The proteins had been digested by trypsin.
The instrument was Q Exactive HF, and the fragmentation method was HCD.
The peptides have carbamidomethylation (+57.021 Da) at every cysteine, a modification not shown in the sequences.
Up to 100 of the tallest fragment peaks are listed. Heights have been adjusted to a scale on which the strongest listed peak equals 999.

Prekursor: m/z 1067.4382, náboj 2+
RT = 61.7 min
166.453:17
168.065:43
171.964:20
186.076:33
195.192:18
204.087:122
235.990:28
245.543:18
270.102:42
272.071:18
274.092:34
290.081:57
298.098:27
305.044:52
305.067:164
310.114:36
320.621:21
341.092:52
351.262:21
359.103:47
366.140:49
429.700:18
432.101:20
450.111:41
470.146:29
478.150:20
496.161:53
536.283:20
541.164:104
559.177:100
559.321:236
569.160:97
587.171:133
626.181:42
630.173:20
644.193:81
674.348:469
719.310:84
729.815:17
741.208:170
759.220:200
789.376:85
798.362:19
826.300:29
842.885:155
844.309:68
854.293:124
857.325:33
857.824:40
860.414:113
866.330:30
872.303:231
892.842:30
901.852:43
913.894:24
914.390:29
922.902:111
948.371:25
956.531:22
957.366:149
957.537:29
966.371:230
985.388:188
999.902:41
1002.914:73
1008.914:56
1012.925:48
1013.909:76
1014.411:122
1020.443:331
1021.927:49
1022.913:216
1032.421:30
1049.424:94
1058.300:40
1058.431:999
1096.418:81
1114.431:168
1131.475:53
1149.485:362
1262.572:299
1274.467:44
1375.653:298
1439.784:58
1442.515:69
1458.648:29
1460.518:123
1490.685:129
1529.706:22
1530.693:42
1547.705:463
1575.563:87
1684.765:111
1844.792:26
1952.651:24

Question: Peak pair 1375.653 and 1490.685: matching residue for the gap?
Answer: A difference of 115.032 is observed; it matches aspartate (D), residue mass 115.027.

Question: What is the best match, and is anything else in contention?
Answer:
#1 ECCHGDLLECADDRAELA [99%]

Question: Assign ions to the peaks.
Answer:
270.102: int CH-CO
272.071: b2-H2O
290.081: b2
298.098: int CH
310.114: int HGD
432.101: b3-H2O
450.111: b3
470.146: int CHGD
559.177: a4
559.321: y5
569.160: b4-H2O
587.171: b4
626.181: b5-H2O
644.193: b5
674.348: y6
741.208: b6-H2O
759.220: b6
789.376: y7
842.885: y15^2
844.309: a7
854.293: b7-H2O
857.325: b14-H2O^2
857.824: b14-NH3^2
860.414: y8
866.330: b14^2
872.303: b7
892.842: b15-H2O^2
901.852: b15^2
913.894: y16-H2O^2
914.390: y16-NH3^2
922.902: y16^2
957.366: b16-H2O^2
966.371: b16^2
985.388: b8
1002.914: y17^2
1013.909: b17-H2O^2
1014.411: b17-H2O^2 iso1
1020.443: y9
1022.913: b17^2
1058.431: p-H2O^2
1096.418: b9-H2O
1114.431: b9
1131.475: y10-H2O
1149.485: y10
1262.572: y11
1274.467: b10
1375.653: y12
1442.515: b12-H2O
1460.518: b12
1490.685: y13
1529.706: y14-H2O
1547.705: y14
1575.563: b13
1684.765: y15
1844.792: y16

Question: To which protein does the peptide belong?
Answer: Albumin (Alb, P07724), residues 268 to 285.

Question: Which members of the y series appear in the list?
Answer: y5, y6, y7, y8, y9, y10, y11, y12, y13, y14, y15, y16 and y17.

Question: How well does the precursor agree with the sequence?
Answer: The calculated value is m/z 1067.4353, and the resulting error is +2.7 ppm.

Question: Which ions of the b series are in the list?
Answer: b2, b3, b4, b5, b6, b7, b8, b9, b10, b12, b13, b14, b15, b16 and b17.